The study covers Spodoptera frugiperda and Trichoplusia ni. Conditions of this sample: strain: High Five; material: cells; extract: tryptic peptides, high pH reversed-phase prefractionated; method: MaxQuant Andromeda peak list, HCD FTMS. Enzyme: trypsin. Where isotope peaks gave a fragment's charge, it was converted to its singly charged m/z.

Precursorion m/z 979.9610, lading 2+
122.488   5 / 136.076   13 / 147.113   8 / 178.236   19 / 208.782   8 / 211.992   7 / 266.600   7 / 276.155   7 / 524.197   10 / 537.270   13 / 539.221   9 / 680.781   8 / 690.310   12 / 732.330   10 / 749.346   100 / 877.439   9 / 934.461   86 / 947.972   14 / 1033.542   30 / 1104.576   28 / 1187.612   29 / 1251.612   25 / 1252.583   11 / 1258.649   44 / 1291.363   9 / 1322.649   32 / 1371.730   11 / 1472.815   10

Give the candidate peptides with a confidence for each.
{"GSDYTLAM(ox)AVGKPDFNEK": 0.99}

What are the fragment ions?
immonium Y 136.076
y1 147.113
y2 276.155
b5 524.197
y4 537.270
b7-18 690.310
y6-17 732.330
y6 749.346
y7 877.439
y8 934.461
y9 1033.542
y10 1104.576
y11-64 1187.612
y11 1251.612
y12-64 1258.649
y12 1322.649
y13-64 1371.730

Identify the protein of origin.
Mitochondrial import receptor subunit TOM40 homolog 1 (LOC118280699, A0A2H1WBQ1, Spodoptera frugiperda), residues 147 to 164 (other genes whose proteins hold it: 1).

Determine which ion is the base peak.
The peak at m/z 749.346 is y6: the last 6 residues (PDFNEK), charge 1+.

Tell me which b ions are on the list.
b5.

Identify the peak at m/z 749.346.
The ion y6 gives the peak at m/z 749.346; it corresponds to the last 6 residues (PDFNEK), charge 1+.